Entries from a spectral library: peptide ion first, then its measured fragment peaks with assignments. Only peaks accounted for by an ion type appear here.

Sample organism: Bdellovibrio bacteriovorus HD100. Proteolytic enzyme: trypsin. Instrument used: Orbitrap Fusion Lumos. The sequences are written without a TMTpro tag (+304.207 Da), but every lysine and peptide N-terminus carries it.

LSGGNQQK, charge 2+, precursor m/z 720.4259
305.214 58 intact tag
390.303 42 a1
418.298 82 b1
451.320 100 y1
505.330 30 b2
562.354 21 b3
579.379 49 y2
619.368 9 b4
690.410 46 y3-NH3
707.436 21 y3
711.424 14 parent-H2O 2+
711.917 48 parent-NH3 2+
733.417 51 b5
821.479 19 y4
861.480 40 b6
878.503 24 y5
935.518 37 y6
989.535 49 b7
1005.534 11 y7-NH3
1022.555 100 y7
Probability: 0.99

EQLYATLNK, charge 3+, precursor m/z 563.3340
136.075 52 immonium Y
187.144 9 int. TL-CO
207.112 2 int. YA-CO
215.139 2 int. TL
235.107 3 int. YA
305.214 13 intact tag
318.144 6 int. YAT-H2O
331.213 1 y3-NH3 2+
336.155 2 int. YAT
406.262 2 a1
434.256 17 b1
451.319 27 y1
534.321 4 a2
548.335 8 y2-NH3
565.362 71 y2
647.404 14 a3
658.374 1 b3-NH3
661.421 2 y3-NH3
675.398 100 b3
678.446 12 y3
779.493 8 y4
810.467 6 a4
832.520 2 y5-H2O
838.462 20 b4
850.527 4 y5
909.498 9 b5
992.535 11 b6-H2O
1010.549 3 b6
Probability: 0.99

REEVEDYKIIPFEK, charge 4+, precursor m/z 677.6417
305.214 14 intact tag
360.204 5 b3 2+
412.745 5 y4 2+
451.318 15 y1
531.772 10 b6 2+
553.305 9 b8 3+
580.359 6 y2
590.997 15 b9 3+
628.696 15 b10 3+
719.403 100 b3
727.430 3 y3
824.481 20 y4
829.455 10 b8 2+
885.997 10 b9 2+
942.542 4 b10 2+
Probability: 0.99

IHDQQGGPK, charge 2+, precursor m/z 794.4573
305.215 42 intact tag
390.305 38 a1
418.298 100 b1
520.776 20 b7 2+
527.362 16 a2
548.373 40 y2
555.357 33 b2
585.812 25 y8 2+
605.393 30 y3
662.417 67 y4
670.383 89 b3
773.451 17 y5-NH3
785.454 17 parent-H2O 2+
785.947 20 parent-NH3 2+
790.475 33 y5
798.444 36 b4
918.537 43 y6
926.501 50 b5
983.518 22 b6
1033.562 33 y7
1040.554 33 b7
1170.617 55 y8
Probability: 0.99